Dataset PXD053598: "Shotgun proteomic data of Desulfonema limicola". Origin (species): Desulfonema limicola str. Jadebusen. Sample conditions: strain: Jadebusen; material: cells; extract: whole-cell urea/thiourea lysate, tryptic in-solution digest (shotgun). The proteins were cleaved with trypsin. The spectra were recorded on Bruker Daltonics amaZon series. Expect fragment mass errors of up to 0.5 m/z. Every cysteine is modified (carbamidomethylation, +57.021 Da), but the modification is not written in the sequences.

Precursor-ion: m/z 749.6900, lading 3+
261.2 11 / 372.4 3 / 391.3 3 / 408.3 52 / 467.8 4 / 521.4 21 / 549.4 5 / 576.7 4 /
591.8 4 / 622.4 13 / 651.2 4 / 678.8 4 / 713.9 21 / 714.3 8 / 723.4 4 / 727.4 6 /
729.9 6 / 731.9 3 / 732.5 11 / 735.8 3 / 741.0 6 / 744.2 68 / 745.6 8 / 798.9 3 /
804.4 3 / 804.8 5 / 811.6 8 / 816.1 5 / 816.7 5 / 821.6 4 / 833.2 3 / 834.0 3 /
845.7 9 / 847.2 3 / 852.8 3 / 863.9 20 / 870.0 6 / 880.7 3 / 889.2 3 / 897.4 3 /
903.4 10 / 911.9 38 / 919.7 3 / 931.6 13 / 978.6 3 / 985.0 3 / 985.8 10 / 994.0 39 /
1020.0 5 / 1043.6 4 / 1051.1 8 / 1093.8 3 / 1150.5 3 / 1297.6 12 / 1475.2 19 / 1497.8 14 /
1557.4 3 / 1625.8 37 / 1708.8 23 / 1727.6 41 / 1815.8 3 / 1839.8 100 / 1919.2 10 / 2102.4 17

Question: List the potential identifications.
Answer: DHAGVGDFYGMFEAQTIFNK
Certainty: 0.99

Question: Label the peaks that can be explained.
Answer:
261.2: y2
391.3: y3-NH3
408.3: y3
521.4: y4
549.4: y9²⁺
622.4: y5
713.9: b13²⁺
732.5: y6-H2O
821.6: y7
863.9: b16²⁺
911.9: b17-H2O²⁺ or b17-NH3²⁺
985.0: b18-H2O²⁺
994.0: b18²⁺
1051.1: b19²⁺
1150.5: b11
1297.6: b12
1497.8: b14
1625.8: b15
1708.8: b16-H2O
1839.8: b17